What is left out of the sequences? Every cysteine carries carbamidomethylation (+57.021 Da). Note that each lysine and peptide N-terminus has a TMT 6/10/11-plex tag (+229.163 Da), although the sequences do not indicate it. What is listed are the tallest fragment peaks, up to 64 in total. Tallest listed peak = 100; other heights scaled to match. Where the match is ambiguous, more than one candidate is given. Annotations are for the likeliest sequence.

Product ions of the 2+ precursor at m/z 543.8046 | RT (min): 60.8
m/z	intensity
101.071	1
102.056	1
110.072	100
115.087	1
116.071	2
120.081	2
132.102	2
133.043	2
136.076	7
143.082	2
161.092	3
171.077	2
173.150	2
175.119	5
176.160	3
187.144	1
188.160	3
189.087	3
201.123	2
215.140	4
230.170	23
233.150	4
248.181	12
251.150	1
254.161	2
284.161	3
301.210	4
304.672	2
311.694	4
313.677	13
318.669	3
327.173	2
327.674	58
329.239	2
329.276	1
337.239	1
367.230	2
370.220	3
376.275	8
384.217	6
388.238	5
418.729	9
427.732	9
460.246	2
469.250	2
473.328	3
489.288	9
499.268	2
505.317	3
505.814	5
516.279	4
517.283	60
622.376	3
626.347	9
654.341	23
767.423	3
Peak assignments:
102.056 → immonium E
110.072 → immonium H
132.102 → y1
161.092 → internal ST-28
171.077 → internal ST-18
189.087 → internal ST
201.123 → internal LS
215.140 → y2-18
230.170 → whole tag
233.150 → y2
251.150 → internal HL
301.210 → b1
318.669 → b4-18^2
327.674 → b4^2
384.217 → b5^2
388.238 → b2
418.729 → b6-18^2
427.732 → b6^2
469.250 → b7-18^2
489.288 → a3
499.268 → b3-18
517.283 → b3
626.347 → a4
654.341 → b4
767.423 → b5
Sequence: ASEHLSTL - firm
PTMs: only the fixed ones; Elemental formula: C44[13C]4H80N11[15N]O16; Mass error: +2.5 ppm; Matched intensity: 77%; Backbone bonds with an ion: 7 of 7; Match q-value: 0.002; Neutral mass: 1085.595 Da; Peptide ends: one end was not made by the enzyme; Stretches of unproven order: none

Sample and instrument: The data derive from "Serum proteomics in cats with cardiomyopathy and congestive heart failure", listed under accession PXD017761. The biological source of the sample is Felis catus. The study looks for serum protein biomarkers of feline primary cardiomyopathy with congestive heart failure. Serum from cats with cardiomyopathy and congestive heart failure, cats with asymptomatic cardiomyopathy and healthy cats was compared by TMT-based quantitative proteomics. Each run is a TMT sixplex pool of five samples plus a pooled internal standard. Sample conditions: material: serum. The protease here was trypsin. The data come from Q Exactive.